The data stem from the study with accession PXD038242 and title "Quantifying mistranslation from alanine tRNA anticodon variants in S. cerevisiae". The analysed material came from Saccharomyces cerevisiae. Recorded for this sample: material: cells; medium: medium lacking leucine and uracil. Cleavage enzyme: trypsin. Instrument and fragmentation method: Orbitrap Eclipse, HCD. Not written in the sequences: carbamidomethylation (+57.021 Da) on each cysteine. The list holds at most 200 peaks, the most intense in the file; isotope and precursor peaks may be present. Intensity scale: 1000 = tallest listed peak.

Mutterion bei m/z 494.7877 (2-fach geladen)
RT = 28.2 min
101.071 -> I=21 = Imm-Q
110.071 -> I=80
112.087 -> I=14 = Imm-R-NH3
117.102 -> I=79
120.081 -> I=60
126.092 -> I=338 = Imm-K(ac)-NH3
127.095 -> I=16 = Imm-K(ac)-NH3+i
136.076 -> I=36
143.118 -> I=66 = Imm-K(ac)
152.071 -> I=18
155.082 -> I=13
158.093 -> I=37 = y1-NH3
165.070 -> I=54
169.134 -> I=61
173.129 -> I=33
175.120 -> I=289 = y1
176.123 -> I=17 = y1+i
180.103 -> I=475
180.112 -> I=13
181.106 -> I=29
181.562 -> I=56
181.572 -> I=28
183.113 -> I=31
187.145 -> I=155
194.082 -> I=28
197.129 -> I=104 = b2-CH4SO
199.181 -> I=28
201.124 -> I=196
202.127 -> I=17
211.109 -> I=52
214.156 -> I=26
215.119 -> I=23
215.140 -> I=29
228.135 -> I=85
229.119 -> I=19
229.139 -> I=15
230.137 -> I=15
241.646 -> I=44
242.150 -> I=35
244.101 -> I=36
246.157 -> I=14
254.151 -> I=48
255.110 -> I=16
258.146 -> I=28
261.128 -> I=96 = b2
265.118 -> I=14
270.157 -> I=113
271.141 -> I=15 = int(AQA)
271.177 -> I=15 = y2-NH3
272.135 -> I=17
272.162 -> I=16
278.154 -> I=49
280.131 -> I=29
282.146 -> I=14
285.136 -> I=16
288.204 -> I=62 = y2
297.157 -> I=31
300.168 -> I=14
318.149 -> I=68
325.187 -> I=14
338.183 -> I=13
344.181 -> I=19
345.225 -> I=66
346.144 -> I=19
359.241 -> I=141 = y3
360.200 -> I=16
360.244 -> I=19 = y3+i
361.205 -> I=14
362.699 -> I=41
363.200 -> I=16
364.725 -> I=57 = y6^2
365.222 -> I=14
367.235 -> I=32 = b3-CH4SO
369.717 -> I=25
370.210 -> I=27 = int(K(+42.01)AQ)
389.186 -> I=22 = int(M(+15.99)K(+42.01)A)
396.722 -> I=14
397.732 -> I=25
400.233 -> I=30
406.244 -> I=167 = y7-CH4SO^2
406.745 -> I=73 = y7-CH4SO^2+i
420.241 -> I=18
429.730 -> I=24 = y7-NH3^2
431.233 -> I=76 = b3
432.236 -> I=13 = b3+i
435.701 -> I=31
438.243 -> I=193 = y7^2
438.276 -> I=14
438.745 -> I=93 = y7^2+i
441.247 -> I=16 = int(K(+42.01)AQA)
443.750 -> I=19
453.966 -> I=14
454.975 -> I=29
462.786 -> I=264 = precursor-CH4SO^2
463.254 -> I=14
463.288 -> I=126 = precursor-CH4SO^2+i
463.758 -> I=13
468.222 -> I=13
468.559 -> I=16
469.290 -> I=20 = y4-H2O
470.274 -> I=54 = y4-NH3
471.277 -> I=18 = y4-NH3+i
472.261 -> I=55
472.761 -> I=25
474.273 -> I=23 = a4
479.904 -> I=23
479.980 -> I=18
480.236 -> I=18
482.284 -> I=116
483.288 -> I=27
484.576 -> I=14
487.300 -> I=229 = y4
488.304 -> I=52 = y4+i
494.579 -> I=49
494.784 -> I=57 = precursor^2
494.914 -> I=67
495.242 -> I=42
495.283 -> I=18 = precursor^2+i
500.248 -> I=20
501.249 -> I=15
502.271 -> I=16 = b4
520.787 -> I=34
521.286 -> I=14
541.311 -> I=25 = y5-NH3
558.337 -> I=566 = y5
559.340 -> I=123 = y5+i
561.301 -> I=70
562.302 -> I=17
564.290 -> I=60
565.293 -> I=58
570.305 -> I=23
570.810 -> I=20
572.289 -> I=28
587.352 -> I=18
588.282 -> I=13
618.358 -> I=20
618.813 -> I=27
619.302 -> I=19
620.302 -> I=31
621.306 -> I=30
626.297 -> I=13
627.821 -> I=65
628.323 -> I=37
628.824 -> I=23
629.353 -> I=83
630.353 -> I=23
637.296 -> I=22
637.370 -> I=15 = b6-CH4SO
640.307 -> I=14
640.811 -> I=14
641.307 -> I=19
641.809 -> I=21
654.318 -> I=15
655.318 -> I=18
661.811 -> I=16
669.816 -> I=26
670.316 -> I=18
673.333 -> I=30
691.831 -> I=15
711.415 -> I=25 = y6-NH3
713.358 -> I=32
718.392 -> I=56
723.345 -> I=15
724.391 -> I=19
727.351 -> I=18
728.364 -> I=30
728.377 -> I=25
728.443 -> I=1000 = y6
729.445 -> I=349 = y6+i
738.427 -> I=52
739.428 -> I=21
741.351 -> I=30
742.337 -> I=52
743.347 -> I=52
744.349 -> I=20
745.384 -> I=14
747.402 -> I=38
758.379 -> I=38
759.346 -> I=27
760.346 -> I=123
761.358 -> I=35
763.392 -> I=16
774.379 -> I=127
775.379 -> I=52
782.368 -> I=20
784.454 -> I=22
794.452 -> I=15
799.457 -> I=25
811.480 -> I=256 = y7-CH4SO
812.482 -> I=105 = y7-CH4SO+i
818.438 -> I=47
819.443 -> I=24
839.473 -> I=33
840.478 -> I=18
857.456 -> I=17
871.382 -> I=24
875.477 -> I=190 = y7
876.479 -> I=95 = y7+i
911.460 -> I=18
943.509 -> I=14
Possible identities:
1. IM(+15.99)K(+42.01)AQALR (very high, 99%)
Modifications: oxidation on M2 and acetylation on K3
Formula: C42H77N13O12S
Theoretical neutral mass: 987.5535 Da
Backbone bonds with an ion: 7 of 7
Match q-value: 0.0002
Precursor neutral mass: 987.561 Da
Residues the ladder does not order: none